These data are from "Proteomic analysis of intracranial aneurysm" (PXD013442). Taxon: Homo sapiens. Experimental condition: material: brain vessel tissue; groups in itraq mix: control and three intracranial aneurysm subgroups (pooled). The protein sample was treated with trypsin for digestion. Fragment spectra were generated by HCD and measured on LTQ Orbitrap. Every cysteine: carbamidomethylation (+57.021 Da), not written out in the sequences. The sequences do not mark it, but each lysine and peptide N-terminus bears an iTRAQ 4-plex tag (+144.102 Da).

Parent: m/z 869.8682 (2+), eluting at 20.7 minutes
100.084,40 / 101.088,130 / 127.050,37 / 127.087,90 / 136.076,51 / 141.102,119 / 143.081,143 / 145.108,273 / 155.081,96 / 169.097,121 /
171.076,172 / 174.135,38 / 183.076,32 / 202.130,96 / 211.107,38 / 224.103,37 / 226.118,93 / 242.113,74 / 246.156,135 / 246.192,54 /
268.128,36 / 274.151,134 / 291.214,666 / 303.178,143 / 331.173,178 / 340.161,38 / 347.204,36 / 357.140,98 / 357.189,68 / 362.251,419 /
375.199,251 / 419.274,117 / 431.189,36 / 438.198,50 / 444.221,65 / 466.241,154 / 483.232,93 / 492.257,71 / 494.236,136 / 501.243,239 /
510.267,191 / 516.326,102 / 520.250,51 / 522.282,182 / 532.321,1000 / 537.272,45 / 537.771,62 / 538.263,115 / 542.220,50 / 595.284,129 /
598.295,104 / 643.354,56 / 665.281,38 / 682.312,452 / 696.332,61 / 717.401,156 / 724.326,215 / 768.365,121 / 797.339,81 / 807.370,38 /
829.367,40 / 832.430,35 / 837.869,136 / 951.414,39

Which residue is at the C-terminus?
Lysine, i.e. K.

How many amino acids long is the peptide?
Its length is 12 residues.

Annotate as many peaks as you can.
291.214 = y1 | 362.251 = y2 | 522.282 = y3 | 682.312 = y4 | 797.339 = y5 | 274.151 = b1 | 375.199 = b2 | 538.263 = b3 | 595.284 = b4 | 724.326 = b5 | 665.281 = y4-NH3 | 951.414 = y7-CH4SO | 357.189 = b2-H2O | 520.250 = b3-H2O | 246.156 = a1 | 347.204 = a2 | 510.267 = a3 | 696.332 = a5 | 837.869 = parent-CH4SO++ | 136.076 = Imm-Y | 145.108 = tag ion

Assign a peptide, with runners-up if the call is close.
ETYGEM(+15.99)ADCCAK (confidence 99%)